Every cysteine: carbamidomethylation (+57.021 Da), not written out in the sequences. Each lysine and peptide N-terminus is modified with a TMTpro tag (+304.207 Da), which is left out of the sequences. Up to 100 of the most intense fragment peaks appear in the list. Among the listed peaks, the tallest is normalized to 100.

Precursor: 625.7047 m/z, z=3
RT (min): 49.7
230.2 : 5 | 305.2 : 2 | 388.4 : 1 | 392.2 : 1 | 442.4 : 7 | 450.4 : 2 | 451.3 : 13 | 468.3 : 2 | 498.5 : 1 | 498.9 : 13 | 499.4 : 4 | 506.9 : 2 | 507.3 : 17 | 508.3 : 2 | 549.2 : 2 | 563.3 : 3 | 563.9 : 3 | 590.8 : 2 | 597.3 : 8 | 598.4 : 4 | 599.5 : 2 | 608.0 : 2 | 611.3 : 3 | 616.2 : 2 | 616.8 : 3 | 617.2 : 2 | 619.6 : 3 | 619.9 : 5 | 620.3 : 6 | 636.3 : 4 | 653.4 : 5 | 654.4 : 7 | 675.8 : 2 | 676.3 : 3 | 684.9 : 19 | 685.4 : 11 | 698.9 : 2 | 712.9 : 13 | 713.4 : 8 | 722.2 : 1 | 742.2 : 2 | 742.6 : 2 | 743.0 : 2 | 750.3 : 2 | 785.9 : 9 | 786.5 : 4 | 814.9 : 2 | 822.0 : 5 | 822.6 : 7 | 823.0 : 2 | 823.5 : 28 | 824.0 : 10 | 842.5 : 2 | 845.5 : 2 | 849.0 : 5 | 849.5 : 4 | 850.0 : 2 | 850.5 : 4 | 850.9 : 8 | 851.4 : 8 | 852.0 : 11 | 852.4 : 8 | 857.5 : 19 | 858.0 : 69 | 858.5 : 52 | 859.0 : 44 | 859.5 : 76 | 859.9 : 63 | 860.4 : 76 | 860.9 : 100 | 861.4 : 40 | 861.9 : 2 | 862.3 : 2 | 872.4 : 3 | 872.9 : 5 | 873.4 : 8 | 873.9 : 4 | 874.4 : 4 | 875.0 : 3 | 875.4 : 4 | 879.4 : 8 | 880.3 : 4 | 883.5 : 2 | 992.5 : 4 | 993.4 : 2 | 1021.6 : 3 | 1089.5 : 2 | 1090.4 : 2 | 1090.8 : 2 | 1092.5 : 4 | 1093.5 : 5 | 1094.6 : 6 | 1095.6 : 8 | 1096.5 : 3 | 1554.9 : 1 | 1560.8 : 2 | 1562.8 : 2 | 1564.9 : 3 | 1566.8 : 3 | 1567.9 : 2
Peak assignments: 451.3 is y1, 883.5 is y2, 442.4 is y2^2, 498.9 is y3^2, 563.3 is y4^2, 684.9 is y6^2, 507.3 is b2, 636.3 is b3, 879.4 is b5, 992.5 is b6, 712.9 is b7^2, 508.3 is b2 iso1, 880.3 is b5 iso1, 993.4 is b6 iso1
Peptide matches:
* SDENELKK: fairly confident, 90%
Modifications: only the fixed ones; Theoretical neutral mass: 1874.0931 Da; Share of listed intensity explained: 12%; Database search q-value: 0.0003; Residues whose order the peaks leave open: S1-D2

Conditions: Sample origin: Streptomyces formicae. Recorded for this sample: material: whole-cell biomass; medium: SFM agar; time: 5 days growth. Digestion: trypsin. The fragmentation method was CID, and the measurements were made on Orbitrap Eclipse. The fragment scans are low resolution (about ±0.5 m/z).